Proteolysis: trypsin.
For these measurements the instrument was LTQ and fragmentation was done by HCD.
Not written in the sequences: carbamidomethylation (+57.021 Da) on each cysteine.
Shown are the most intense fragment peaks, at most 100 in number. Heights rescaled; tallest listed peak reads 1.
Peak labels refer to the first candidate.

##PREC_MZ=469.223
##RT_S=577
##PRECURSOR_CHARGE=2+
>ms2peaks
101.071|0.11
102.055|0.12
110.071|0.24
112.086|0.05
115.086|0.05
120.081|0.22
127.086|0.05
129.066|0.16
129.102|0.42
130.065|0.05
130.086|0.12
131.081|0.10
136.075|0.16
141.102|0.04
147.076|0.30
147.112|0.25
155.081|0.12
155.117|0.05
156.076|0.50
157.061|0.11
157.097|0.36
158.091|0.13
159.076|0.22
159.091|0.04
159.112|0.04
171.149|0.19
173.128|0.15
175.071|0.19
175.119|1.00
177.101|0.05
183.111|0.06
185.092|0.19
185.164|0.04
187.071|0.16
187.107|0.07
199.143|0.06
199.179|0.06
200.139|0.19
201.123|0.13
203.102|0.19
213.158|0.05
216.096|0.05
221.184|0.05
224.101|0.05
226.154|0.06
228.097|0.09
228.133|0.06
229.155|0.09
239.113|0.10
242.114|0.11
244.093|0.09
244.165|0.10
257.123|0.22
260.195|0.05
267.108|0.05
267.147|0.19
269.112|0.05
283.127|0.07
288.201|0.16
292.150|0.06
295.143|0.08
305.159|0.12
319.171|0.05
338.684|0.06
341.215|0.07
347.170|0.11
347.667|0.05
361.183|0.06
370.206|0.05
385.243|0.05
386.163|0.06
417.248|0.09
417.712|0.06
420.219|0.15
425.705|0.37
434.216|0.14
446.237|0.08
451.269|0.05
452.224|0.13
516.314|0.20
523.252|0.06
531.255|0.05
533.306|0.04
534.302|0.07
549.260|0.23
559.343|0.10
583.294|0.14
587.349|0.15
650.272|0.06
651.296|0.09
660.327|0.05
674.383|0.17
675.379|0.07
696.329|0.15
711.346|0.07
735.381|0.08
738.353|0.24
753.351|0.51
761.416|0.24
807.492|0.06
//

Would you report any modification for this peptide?
Nope.

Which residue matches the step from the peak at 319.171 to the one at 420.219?
The peaks are 101.048 apart, matching threonine (T) with residue mass 101.048.

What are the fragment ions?
* 175.119 = y1+ +R
* 319.171 = y3+ +GS
* 420.219 = y4+ +T
* 549.260 = y5+ +E
* 696.329 = y6+ +F
* 753.351 = y7+ +G
* 425.705 = y8++ +P
* 185.092 = b2+ +SP
* 242.114 = b3+ +G
* 158.091 = y1-NH3+
* 531.255 = y5-H2O+
* 224.101 = b3-H2O+
* 157.097 = a2+
* 102.055 = imm E
* 112.086 = imm R-NH3
* 120.081 = imm F

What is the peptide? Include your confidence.
SPGFETGSR, confident, 99%

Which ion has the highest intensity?
The annotation at m/z 175.119 is y1+, which stands for the last residue (R), charge 1+.

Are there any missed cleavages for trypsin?
No missed cleavages.